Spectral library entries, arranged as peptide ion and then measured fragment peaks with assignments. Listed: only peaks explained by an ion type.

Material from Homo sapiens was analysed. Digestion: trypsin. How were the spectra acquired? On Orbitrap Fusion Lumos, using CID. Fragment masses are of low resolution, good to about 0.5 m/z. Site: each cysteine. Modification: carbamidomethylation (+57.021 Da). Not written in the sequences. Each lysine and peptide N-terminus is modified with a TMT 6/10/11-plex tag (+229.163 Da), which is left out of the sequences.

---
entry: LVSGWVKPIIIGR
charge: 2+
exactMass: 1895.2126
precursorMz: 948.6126
peaks:
  720.26: 999  # b(9)²⁺
  668.47: 942  # y(6)
  776.76: 778  # b(10)²⁺
  861.83: 698  # b(12)²⁺
  1025.72: 690  # y(7)
  1454.86: 612  # y(11)
  772.48: 557  # b(5)
  1026.55: 546  # y(7) M+1
  684.77: 541  # y(10)²⁺
  1228.88: 465  # b(7)
  1367.93: 401  # y(10)
  1124.74: 371  # y(8)
  529.33: 330  # b(3)
  773.47: 287  # b(5) M+1
  343.27: 287  # b(1)
  1553.84: 280  # y(12)
  442.45: 264  # b(2)
  1200.74: 261  # a(7)
ID confidence: 0.99

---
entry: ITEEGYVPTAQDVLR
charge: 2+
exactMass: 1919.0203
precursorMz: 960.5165
peaks:
  899.52: 999  # y(8)
  1021.57: 998  # b(7)
  922.46: 630  # b(6)
  1218.65: 505  # y(11)
  1577.74: 408  # y(14)
  702.42: 310  # b(4)
  1347.74: 244  # y(12)
  998.56: 236  # y(9)
  1533.74: 216  # b(12)
  573.34: 190  # b(3)
  951.47: 168  # p-H2O²⁺
  759.41: 162  # b(5)
  894.47: 161  # a(6)
  387.26: 137  # y(3)
  1476.66: 125  # y(13)
  900.50: 113  # y(8) M+1
  1161.60: 110  # y(10)
  343.25: 103  # b(1)
  1219.65: 100  # b(9)
  993.64: 82  # a(7)
  1022.59: 81  # b(7) M+1
  1578.80: 69  # y(14) M+1
  1745.87: 67  # b(14)
  881.48: 64  # y(8)-H2O
  923.54: 58  # b(6) M+1
  444.35: 56  # b(2)
  315.29: 52  # a(1)
  701.37: 48  # y(6)
  1290.68: 46  # b(10)
  1329.62: 46  # y(12)-H2O
  999.71: 42  # y(9) M+1
  1348.83: 38  # y(12) M+1
  502.32: 37  # y(4)
  545.32: 36  # a(3)
  1418.67: 35  # b(11)
  1632.77: 33  # b(13)
  802.40: 30  # y(7)
  1003.56: 27  # b(7)-H2O
  612.29: 24  # y(5)-H2O
  630.34: 23  # y(5)
ID confidence: 0.99

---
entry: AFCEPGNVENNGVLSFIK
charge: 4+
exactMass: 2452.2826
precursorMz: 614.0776
peaks:
  489.33: 999  # y(2)
  376.27: 727  # y(1)
  809.70: 550  # b(13)²⁺
  675.56: 346  # y(10)²⁺
  419.02: 344  # y(5)²⁺
  490.30: 339  # y(2) M+1
  760.21: 288  # b(12)²⁺
  737.36: 215  # b(4)
  636.49: 192  # y(3)
  723.56: 142  # y(4)
  377.17: 106  # y(1) M+1
  637.48: 90  # y(3) M+1
ID confidence: 0.99